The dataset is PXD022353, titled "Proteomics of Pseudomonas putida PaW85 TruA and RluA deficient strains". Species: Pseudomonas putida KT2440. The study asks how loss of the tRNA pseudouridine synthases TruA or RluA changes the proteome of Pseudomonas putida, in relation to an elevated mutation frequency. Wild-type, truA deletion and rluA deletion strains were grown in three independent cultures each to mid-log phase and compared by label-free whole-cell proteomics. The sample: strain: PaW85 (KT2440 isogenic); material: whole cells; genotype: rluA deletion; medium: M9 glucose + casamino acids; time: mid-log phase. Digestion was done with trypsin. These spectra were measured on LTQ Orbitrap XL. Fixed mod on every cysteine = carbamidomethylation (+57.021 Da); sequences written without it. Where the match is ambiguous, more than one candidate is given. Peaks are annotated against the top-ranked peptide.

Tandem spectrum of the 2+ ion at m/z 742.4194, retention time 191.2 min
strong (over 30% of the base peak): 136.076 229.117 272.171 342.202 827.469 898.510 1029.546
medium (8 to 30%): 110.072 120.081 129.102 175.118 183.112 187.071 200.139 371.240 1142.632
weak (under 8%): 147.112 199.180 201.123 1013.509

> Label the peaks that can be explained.
y1+ = 175.118, y2+ = 272.171, y3+ = 371.240, y7+ = 827.469, y8+ = 898.510, y9+ = 1029.546, y10+ = 1142.632, b2+ = 229.117, b3+ = 342.202, a2+ = 201.123

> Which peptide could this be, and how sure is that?
IDLIMASQQLVPR
Estimated confidence: high, 99%

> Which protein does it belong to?
Exodeoxyribonuclease III / apurinic/apyrimidinic endodeoxyribonuclease VI (xthA, Q88IV9), residues 231 to 243.

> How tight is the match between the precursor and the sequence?
Taking 742.4187 as the calculated m/z, the error equals +1.0 ppm.

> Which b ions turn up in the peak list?
b2 and b3.

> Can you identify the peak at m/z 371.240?
The peak at m/z 371.240 belongs to y3+, i.e. the last 3 residues (VPR), charge 1+.